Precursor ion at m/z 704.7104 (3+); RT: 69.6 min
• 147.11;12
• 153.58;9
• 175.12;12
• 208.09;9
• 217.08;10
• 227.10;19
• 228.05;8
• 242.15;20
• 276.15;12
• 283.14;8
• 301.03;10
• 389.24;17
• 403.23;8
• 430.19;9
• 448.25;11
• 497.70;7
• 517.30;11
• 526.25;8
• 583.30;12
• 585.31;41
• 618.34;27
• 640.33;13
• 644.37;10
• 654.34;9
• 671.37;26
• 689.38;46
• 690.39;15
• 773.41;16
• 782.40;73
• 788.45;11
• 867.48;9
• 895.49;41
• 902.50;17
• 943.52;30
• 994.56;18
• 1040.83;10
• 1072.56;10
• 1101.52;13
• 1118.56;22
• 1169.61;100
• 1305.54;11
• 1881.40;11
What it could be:
1) KPELDAQLVSENVATQLEK [99%]
Matched intensity: 56%; Organism: Nitrospira moscoviensis; Order not shown by the fragments: K1-D5, S10-E11
Peak identities: y1 147.11; int SE 217.08; int PE 227.10; int QL 242.15; y2 276.15; y3 389.24; int VSEN 430.19; b8++ 448.25; y4 517.30; int PELDA 526.25; b5 583.30; y5 618.34; b6 654.34; y6-H2O 671.37; y6 689.38; b7 782.40; y7 788.45; b8 895.49; y8 902.50; b9 994.56; y10-NH3 1101.52; y10 1118.56

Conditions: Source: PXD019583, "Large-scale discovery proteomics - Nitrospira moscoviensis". In terms of species, the sample is from Nitrospira moscoviensis. Sample conditions: run type: fraction series; strain: M-1; genome: NZ_CP011801.1; material: cells; medium: NOB mineral salts medium with nitrite; setting: membrane bioreactor, steady state; extract: soluble protein fraction, high pH reversed-phase fractionated; fraction: high pH fraction 3. Proteins were subjected to digestion with trypsin. Spectra from Q Exactive.